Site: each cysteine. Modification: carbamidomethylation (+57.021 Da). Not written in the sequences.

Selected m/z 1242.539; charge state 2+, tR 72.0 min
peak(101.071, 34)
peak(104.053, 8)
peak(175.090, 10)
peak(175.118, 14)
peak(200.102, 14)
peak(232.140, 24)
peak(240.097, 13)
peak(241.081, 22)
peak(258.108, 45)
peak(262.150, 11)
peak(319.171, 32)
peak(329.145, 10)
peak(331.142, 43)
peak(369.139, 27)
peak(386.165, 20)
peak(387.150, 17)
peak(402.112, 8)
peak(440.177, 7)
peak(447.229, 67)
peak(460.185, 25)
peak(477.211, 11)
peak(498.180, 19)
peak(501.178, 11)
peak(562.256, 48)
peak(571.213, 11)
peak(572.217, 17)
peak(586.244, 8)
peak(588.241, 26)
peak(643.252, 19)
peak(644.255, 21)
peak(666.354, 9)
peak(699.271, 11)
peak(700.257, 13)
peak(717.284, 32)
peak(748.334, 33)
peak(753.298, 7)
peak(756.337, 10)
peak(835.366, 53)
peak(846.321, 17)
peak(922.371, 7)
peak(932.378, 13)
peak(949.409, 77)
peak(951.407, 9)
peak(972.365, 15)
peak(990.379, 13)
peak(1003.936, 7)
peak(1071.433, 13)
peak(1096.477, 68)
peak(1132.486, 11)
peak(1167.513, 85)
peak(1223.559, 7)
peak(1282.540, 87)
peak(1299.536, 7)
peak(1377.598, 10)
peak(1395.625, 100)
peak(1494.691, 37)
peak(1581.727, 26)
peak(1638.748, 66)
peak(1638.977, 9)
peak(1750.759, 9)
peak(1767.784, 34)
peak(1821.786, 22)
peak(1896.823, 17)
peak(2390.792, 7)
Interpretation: MAQEQEEGSVLDAFNSWDQSGR
Assignment confidence: 99%
Molecular formula: C103H154N30O40S
Monoisotopic mass: 2483.0659 Da
Cleavages seen: 19 of 21
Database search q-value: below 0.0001
Measured neutral mass: 2483.063 Da
Residues the ladder does not order: M1-Q3
Fragment assignments: 175.118 [y(1)+], 232.140 [y(2)+], 319.171 [y(3)+], 447.229 [y(4)+], 562.256 [y(5)+], 748.334 [y(6)+], 835.366 [y(7)+], 949.409 [y(8)+], 1096.477 [y(9)+], 1167.513 [y(10)+], 1282.540 [y(11)+], 1395.625 [y(12)+], 1494.691 [y(13)+], 1581.727 [y(14)+], 1638.748 [y(15)+], 1767.784 [y(16)+], 1896.823 [y(17)+], 331.142 [b(3)+], 460.185 [b(4)+], 588.241 [b(5)+], 717.284 [b(6)+], 846.321 [b(7)+], 990.379 [b(9)+], 932.378 [y(8)-NH3+], 1750.759 [y(16)-NH3+], 1003.936 [y(18)-H2O++], 1132.486 [y(20)-H2O++], 571.213 [b(5)-NH3+], 699.271 [b(6)-H2O+], 700.257 [b(6)-NH3+], 972.365 [b(9)-H2O+], 1071.433 [b(10)-H2O+], 1299.536 [b(12)-H2O+], 175.090 [a(2)+], 200.102 [internal-AQ], 240.097 [internal-QE-H2O], 258.108 [internal-QE], 329.145 [internal-AQE], 369.139 [internal-EQE-H2O], 386.165 [internal-QEQ], 387.150 [internal-EQE], 101.071 [Q immonium], 104.053 [M immonium]

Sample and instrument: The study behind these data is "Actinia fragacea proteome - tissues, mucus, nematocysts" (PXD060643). organism=Actinia fragacea. Recorded for this sample: material: nematocysts; extract: SDT buffer protein extract, trypsin digest. The digesting enzyme was trypsin. MS instrument: Q Exactive HF.